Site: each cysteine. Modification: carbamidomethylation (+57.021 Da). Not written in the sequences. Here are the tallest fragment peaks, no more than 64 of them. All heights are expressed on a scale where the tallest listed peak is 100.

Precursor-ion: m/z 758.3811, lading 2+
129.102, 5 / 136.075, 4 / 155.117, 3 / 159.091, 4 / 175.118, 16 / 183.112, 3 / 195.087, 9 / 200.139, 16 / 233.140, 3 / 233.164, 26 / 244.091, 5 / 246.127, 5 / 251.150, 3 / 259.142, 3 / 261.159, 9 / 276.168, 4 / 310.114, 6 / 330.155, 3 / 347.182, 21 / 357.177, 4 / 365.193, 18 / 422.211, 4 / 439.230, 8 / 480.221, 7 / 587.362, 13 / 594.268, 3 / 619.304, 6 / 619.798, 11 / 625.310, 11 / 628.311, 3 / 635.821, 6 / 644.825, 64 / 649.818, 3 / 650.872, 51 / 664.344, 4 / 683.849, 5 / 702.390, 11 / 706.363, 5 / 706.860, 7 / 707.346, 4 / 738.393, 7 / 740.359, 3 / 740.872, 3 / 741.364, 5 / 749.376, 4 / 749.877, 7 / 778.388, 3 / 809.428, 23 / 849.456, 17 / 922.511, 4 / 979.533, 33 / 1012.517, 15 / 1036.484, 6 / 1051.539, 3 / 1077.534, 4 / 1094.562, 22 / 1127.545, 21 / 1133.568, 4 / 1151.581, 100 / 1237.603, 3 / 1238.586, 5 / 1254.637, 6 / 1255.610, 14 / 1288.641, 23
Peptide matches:
1. NLHGDGLAIWYT(fo)K	low, 45%
2. NLHGDGIALWYTR	low, 40%
Another sequence also explains some of the peaks.
Neutral mass: 1514.748 Da
Labelled peaks (top candidate):
mz,ion
129.10,y1-H2O+
136.08,immonium Y
159.09,immonium W
195.09,int(HG)
200.14,a2+
251.15,int(LH)
347.18,b3-H2O+
357.18,int(DGLA)
365.19,b3+
422.21,b4+
439.23,y3+
594.27,b6+
625.31,y4+
635.82,y11-H2O++
644.83,y11++
707.35,b7+
738.39,y5+
749.38,prec-H2O++
749.88,prec-NH3++
778.39,b8+
809.43,y6+
922.51,y7+
979.53,y8+
1077.53,b10+
1094.56,y9+
1133.57,y10-H2O+
1151.58,y10+
1288.64,y11+

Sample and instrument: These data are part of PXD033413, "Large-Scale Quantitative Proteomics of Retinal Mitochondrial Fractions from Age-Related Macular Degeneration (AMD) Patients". The biological source of the sample is Homo sapiens. The sample: material: retinal pigment epithelium, organelle-enriched fraction; clinical group: early AMD (Minnesota Grading System stage 2). Protease for the digest: trypsin. Instrument: Orbitrap Fusion Lumos.